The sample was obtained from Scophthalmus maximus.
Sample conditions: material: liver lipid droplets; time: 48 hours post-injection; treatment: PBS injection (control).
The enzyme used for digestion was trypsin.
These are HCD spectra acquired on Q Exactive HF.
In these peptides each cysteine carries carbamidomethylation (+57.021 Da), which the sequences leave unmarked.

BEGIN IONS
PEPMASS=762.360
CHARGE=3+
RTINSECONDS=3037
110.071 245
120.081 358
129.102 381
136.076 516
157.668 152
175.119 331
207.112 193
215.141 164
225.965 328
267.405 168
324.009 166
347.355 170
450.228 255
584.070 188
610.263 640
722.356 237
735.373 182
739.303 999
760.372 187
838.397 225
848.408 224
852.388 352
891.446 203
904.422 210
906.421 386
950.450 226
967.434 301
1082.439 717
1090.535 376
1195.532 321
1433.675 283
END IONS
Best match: YKEENIELALDDIECSTSR, very strong, 98%
Formula: C95H153N25O38S | Monoisotopic mass: 2284.0529 Da | Backbone bonds with an ion: 8 of 18 | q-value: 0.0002 | Stretches of unproven order: Y1-E7, L8-A9, S16-S18
Peak annotations: 136.08 = Y immonium; 175.12 = y1; 450.23 = y4; 610.26 = y5; 739.30 = y6; 838.40 = b14²⁺; 852.39 = y7; 906.42 = b7; 1082.44 = y9; 1090.54 = b9; 1195.53 = y10; 1433.68 = b12